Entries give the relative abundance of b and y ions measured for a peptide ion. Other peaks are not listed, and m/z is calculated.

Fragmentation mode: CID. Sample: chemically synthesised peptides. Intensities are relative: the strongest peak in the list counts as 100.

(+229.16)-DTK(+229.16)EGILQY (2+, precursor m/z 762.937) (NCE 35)
310.140|2 y2
345.197|11 b1
423.224|1 y3
446.245|1 b2
466.776|21 b4++
495.287|28 b5++
551.829|70 b6++
593.329|1 y5
608.371|61 b7++
672.400|100 b8++
803.503|3 b3
932.545|6 b4
989.567|4 b5
1079.630|3 y7
1102.651|14 b6
1180.677|11 y8
1215.735|13 b7

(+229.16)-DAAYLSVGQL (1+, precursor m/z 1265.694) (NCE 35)
416.250|11 y4
487.271|31 b3
503.282|1 y5
650.335|70 b4
763.419|100 b5
850.467|72 y8
921.504|11 y9
949.519|35 b7
1006.541|43 b8
1134.599|89 b9

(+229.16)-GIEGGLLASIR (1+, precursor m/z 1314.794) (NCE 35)
400.276|3 b2
446.272|2 y4
529.318|15 b3
559.356|2 y5
586.340|7 b4
643.361|23 b5
672.440|2 y6
729.462|5 y7
756.445|51 b6
786.483|100 y8
869.529|67 b7
915.526|4 y9
940.567|72 b8
1027.599|67 b9
1028.610|7 y10
1140.683|35 b10

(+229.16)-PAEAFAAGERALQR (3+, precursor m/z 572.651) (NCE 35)
175.119|10 y1
303.178|3 y2
322.204|22 y5++
386.725|3 y6++
398.260|9 b2
415.236|5 y7++
416.262|6 y3
450.754|4 y8++
486.273|14 y9++
487.299|26 y4
527.303|36 b3
559.807|14 y10++
595.325|52 y11++
598.340|51 b4
615.327|19 b10++
643.400|6 y5
650.846|17 b11++
659.847|14 y12++
695.365|15 y13++
707.388|23 b12++
745.408|53 b5
771.417|97 b13++
772.442|100 y6
816.445|24 b6
829.464|3 y7
887.482|9 b7
900.501|3 y8
944.504|4 b8
971.538|1 y9
1073.547|7 b9

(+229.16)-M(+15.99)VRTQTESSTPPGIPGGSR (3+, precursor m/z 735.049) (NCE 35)
419.233|57 y9++
473.247|29 y5
546.289|14 b7++
633.321|14 b9++
643.352|29 y7
683.845|57 b10++
740.405|29 y8
837.458|100 y9
865.951|29 b14++
1112.569|14 y12

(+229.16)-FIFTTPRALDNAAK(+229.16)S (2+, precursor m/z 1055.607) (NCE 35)
377.239|10 b1
463.308|6 y2
490.323|11 b2
534.345|7 y3
587.841|1 y9++
605.382|4 y4
636.367|2 y10++
637.391|8 b3
638.884|3 b9++
686.891|2 y11++
696.398|9 b10++
719.425|75 y5
737.415|3 y12++
738.439|10 b4
753.419|4 b11++
788.938|2 b12++
810.949|3 y13++
824.456|3 b13++
834.452|6 y6
839.486|12 b5
867.491|4 y14++
936.539|4 b6
947.536|6 y7
1003.085|53 b14++
1018.573|9 y8
1092.640|4 b7
1163.677|3 b8
1271.727|14 y10
1276.761|5 b9
1372.775|4 y11
1391.788|100 b10
1473.822|7 y12
1505.831|3 b11
1576.869|3 b12
1620.891|10 y13
1647.906|6 b13
1733.975|5 y14

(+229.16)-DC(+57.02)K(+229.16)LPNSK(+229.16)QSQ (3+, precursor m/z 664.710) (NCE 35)
345.197|33 b1
362.167|2 y3
431.746|36 b3++
488.289|64 b4++
505.228|5 b2
509.280|20 y7++
536.815|9 b5++
565.822|3 y8++
593.836|27 b6++
637.352|16 b7++
719.425|9 y4
744.451|14 y9++
806.457|23 y5
815.981|17 b8++
824.466|100 y10++
862.486|11 b3
880.011|6 b9++
920.500|22 y6
923.527|12 b10++
975.570|25 b4
1017.553|75 y7
1130.637|6 y8
1186.665|2 b6

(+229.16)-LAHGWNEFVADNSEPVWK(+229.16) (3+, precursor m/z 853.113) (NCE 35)
331.215|1 y3++
376.276|8 y1
379.742|3 y4++
414.291|2 b2
444.263|2 y5++
454.751|2 b6++
519.272|13 b7++
551.350|3 b3
562.355|21 y2
592.806|26 b8++
608.372|1 b4
642.340|34 b9++
661.423|3 y3
677.859|21 b10++
687.367|4 y10++
735.372|33 b11++
758.476|91 y4
760.901|4 y11++
792.394|23 b12++
794.451|4 b5
835.910|15 b13++
887.519|11 y5
900.431|100 b14++
908.494|2 b6
948.958|4 b15++
974.551|8 y6
975.483|5 y14++
998.492|21 b16++
1037.537|3 b7
1072.524|2 y16++
1088.594|7 y7
1091.531|13 b17++
1108.042|1 y17++
1184.605|3 b8
1203.621|9 y8
1274.658|8 y9
1283.673|6 b9
1354.711|2 b10
1373.726|2 y10
1469.737|1 b11
1799.855|1 b14